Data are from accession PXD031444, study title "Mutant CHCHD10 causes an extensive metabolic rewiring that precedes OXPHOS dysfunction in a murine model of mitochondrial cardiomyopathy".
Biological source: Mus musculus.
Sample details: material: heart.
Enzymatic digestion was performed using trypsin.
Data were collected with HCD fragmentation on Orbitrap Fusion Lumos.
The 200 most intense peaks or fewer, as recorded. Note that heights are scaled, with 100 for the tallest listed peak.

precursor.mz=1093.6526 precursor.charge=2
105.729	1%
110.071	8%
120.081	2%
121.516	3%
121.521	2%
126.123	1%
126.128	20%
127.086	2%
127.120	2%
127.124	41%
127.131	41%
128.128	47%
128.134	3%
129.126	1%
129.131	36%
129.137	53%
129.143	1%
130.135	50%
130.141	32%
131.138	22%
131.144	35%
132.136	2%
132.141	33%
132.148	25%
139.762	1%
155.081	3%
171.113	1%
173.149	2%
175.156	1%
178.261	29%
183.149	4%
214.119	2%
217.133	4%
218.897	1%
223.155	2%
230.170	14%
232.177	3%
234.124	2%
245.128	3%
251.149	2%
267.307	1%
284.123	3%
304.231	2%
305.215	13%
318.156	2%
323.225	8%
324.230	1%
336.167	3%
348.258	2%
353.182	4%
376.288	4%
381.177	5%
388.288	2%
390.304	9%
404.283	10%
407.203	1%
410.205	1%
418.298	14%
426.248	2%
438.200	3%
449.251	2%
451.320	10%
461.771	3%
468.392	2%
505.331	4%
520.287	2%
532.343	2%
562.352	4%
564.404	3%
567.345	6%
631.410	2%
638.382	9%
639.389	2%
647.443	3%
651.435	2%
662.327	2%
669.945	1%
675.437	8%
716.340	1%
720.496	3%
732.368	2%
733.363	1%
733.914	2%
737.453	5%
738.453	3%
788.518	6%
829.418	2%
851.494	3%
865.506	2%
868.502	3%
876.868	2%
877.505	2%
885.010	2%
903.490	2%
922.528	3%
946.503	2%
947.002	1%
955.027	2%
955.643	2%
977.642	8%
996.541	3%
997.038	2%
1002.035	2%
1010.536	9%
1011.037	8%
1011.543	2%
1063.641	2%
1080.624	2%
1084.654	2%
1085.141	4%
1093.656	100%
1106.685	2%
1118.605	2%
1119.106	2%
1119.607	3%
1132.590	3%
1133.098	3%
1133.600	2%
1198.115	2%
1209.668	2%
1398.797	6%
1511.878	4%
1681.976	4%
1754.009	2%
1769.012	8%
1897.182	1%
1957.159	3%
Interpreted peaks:
* 126.123 = reporter ion
* 126.128 = reporter ion
* 127.120 = reporter ion
* 127.124 = reporter ion
* 127.131 = reporter ion
* 128.128 = reporter ion
* 128.134 = reporter ion
* 129.126 = reporter ion
* 129.131 = reporter ion
* 129.137 = reporter ion
* 129.143 = reporter ion
* 130.135 = reporter ion
* 130.141 = reporter ion
* 131.138 = reporter ion
* 131.144 = reporter ion
* 132.136 = reporter ion
* 132.141 = reporter ion
* 132.148 = reporter ion
* 305.215 = whole tag
* 390.304 = a1
* 418.298 = b1
* 451.320 = y1
* 505.331 = b2
* 562.352 = b3
* 564.404 = y2
* 647.443 = a4
* 675.437 = b4
* 720.496 = y4
* 733.914 = b10++
* 788.518 = b5
* 868.502 = b13++
* 885.010 = y13++
* 977.642 = y6
* 1080.624 = b7
* 1084.654 = prec-H2O++
* 1085.141 = prec-NH3++
* 1093.656 = prec++
* 1106.685 = y7
* 1209.668 = b8
* 1398.797 = y9
* 1511.878 = y10
* 1681.976 = y12
* 1769.012 = y13
Top hit: (tmtpro)-ISGLIYEETRGVLK(tmtpro) (confidence 0.99)
Mods: a TMTpro tag on the N-terminus and a TMTpro tag on K14
Precursor mass error: -2.8 ppm
Backbone bonds with an ion: 10 of 13
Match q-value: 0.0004
Stretches of unproven order: Y6-E7, T9-R10, G11-V12